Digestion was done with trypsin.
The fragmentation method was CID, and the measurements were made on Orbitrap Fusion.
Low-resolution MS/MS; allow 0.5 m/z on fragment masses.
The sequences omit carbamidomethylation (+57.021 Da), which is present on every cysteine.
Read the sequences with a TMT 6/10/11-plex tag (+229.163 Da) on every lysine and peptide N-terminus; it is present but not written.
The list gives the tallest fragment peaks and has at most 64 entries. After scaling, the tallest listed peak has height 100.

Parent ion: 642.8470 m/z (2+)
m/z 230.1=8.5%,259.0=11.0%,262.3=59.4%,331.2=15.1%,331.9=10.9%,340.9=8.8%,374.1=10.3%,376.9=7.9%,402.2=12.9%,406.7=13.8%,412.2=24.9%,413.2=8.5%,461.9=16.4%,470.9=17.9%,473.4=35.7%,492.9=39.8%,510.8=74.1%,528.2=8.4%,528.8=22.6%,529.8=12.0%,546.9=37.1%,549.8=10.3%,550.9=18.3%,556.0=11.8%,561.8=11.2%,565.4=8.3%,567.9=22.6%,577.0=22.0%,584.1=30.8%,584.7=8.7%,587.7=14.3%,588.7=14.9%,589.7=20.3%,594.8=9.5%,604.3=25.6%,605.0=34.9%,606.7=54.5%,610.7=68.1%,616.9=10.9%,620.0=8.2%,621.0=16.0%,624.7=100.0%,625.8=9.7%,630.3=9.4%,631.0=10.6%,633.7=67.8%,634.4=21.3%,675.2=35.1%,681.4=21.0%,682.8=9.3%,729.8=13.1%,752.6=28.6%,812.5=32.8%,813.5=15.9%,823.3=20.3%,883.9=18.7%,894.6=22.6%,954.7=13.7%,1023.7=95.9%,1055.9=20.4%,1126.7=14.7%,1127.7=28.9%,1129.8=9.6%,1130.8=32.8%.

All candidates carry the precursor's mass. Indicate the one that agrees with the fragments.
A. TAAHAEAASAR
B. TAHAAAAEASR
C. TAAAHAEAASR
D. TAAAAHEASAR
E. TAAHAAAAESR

(E)

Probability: 0.99
Peak identities: 262.3 (y(2)) | 331.2 (b(1)) | 376.9 (b(6)^2+) | 402.2 (b(2)) | 473.4 (b(3)) | 604.3 (y(6)) | 610.7 (b(4)) | 633.7 (parent-H2O^2+) | 675.2 (y(7)) | 681.4 (b(5)) | 752.6 (b(6)) | 812.5 (y(8)) | 813.5 (y(8) iso1) | 894.6 (b(8)) | 954.7 (y(10)) | 1023.7 (b(9))